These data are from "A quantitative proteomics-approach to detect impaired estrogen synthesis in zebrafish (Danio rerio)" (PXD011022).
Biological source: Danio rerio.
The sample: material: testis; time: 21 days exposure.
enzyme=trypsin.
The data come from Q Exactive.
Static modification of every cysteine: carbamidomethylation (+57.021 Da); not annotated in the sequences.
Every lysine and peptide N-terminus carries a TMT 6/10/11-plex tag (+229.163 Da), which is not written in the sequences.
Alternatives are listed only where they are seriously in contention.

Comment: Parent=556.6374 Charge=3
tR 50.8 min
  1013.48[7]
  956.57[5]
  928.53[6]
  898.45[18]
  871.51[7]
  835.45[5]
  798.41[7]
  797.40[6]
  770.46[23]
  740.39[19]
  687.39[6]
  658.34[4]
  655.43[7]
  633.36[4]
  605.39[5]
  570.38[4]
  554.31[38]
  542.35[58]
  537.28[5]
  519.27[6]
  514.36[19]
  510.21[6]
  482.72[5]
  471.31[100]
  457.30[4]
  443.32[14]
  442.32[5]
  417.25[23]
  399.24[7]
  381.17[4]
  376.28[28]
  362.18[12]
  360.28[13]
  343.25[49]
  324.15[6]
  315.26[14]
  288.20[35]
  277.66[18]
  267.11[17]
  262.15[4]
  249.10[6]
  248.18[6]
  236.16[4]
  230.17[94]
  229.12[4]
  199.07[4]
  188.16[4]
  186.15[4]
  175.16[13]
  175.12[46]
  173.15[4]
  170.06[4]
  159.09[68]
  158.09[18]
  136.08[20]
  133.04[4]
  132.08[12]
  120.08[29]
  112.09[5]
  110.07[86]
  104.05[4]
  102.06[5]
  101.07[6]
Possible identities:
* LQALDTGWHELR [99%]
Formula: C72[13C]4H119N20[15N]O21; Theoretical neutral mass: 1666.8994 Da; Mass error: -5.4 ppm; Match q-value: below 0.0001; Protein: Spectrin beta chain (sptbn2, A0AB32TRJ9); Measured neutral mass: 1666.890 Da; Order taken from the database: none
Peak identities: 101.07 -> Q immonium, 102.06 -> E immonium, 110.07 -> H immonium, 112.09 -> R-NH3 immonium, 158.09 -> y(1)-NH3, 159.09 -> W immonium, 175.12 -> y(1), 229.12 -> int. LD, 230.17 -> whole tag, 249.10 -> int. HE-H2O, 267.11 -> int. HE, 277.66 -> y(4)++, 288.20 -> y(2), 315.26 -> a(1), 324.15 -> int. WH, 343.25 -> b(1), 362.18 -> y(5)-NH3++, 381.17 -> int. GWH, 399.24 -> y(3)-H2O, 417.25 -> y(3), 443.32 -> a(2), 471.31 -> b(2), 510.21 -> int. GWHE, 514.36 -> a(3), 537.28 -> y(4)-NH3, 542.35 -> b(3), 554.31 -> y(4), 655.43 -> b(4), 740.39 -> y(5), 770.46 -> b(5), 797.40 -> y(6), 871.51 -> b(6), 898.45 -> y(7), 928.53 -> b(7), 1013.48 -> y(8)